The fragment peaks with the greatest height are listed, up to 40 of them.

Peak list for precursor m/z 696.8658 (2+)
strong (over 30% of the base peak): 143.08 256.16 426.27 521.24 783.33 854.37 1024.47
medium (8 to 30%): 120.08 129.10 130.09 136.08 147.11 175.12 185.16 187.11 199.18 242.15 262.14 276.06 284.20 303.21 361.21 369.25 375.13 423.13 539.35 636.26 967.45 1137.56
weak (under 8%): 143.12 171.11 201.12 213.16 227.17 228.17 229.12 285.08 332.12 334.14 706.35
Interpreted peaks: 256.16: b2, 1024.47: y9, 426.27: b4, 854.37: y7, 521.24: y4, 143.08: b1, 783.33: y6, 129.10: y1-H2O, 636.26: y5, 369.25: b3, 284.20: int(IIG), 1137.56: y10, 147.11: y1, 262.14: y2, 967.45: y8, 423.13: int(FDC(cam)), 242.15: int(GLA), 120.08: immonium F, 199.18: int(II-CO), 130.09: y1-NH3, 375.13: int(DC(cam)V), 276.06: int(DC(cam)), 361.21: y3, 539.35: b5, 227.17: int(II), 171.11: int(IG), 143.12: int(IG-CO), 228.17: a2, 334.14: int(AFD)
Putative IDs:
- (carb)-VIIGLAFDC(cam)VDK [99%]
PTMs: carbamylation on the N-terminus and carbamidomethylation on C9; Formula: C62H101N15O19S; Monoisotopic mass: 1391.7119 Da; Mass error: +3.7 ppm; Matched intensity: 86%; Cleavages seen: 11 of 11; Measured neutral mass: 1391.717 Da; Order not fixed by the main ion series: none

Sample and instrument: The sample material stems from Homo sapiens. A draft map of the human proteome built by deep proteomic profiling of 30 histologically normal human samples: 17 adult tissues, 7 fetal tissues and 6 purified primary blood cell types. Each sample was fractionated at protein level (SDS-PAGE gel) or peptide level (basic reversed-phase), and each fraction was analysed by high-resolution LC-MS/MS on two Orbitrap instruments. Protease used: trypsin. The fragments were produced by HCD.